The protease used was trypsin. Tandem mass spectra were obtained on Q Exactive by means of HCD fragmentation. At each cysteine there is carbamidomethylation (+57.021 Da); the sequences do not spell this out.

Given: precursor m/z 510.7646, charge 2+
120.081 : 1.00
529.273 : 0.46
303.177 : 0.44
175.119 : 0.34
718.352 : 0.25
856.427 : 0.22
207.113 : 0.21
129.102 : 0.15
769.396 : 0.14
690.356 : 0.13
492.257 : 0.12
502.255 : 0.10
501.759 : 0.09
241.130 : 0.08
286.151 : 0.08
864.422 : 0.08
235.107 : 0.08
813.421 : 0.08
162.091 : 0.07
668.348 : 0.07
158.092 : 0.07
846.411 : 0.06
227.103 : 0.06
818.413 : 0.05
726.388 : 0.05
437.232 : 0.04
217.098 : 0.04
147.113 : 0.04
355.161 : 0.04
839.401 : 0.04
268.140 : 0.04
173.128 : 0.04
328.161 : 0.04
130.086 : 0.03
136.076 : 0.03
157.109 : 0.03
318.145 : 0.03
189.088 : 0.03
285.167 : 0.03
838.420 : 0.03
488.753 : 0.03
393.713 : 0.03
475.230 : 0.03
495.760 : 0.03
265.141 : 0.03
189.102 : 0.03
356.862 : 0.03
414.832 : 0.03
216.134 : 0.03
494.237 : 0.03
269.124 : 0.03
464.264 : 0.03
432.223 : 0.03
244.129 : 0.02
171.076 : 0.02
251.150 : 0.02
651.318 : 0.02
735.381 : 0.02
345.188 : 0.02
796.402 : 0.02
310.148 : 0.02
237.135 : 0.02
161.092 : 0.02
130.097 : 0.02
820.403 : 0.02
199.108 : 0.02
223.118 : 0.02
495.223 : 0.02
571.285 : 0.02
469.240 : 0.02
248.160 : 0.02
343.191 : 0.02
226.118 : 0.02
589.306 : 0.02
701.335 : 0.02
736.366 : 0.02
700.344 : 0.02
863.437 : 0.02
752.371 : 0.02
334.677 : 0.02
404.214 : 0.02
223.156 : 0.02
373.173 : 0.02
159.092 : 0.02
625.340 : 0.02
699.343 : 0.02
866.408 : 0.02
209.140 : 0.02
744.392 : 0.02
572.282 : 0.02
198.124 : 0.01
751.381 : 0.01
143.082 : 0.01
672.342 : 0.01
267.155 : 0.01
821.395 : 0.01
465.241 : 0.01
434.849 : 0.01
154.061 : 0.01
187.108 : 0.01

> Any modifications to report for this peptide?
No, none to report.

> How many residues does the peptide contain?
8 amino acid residues.

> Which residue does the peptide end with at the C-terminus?
Arginine, written R.

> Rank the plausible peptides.
- FSTRPEQR 0.99

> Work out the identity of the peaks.
120.081 [F immonium]; 157.109 [y1-H2O]; 158.092 [y1-NH3]; 161.092 [int(ST-CO)]; 171.076 [int(ST-H2O)]; 175.119 [y1]; 189.088 [int(ST)]; 199.108 [int(PE-CO)]; 207.113 [a2]; 217.098 [b2-H2O]; 227.103 [int(PE)]; 235.107 [b2]; 265.141 [y4++]; 285.167 [y2-H2O]; 286.151 [y2-NH3]; 303.177 [y2]; 318.145 [b3-H2O]; 334.677 [y5-NH3++]; 343.191 [y5++]; 345.188 [int(STR)]; 355.161 [int(PEQ)]; 393.713 [y6++]; 432.223 [y3]; 437.232 [y7++]; 464.264 [a4]; 475.230 [b4-NH3]; 492.257 [b4]; 501.759 [p-H2O++]; 502.255 [p-NH3++]; 529.273 [y4]; 572.282 [b5-NH3]; 589.306 [b5]; 668.348 [y5-NH3]; 690.356 [a6]; 700.344 [b6-H2O]; 718.352 [b6]; 769.396 [y6-NH3]; 818.413 [a7]; 846.411 [b7]; 856.427 [y7-NH3]

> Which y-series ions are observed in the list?
y1, y2, y3, y4, y5, y6 and y7.

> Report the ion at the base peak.
The signal at m/z 120.081 is annotated F immonium: the immonium ion of phenylalanine.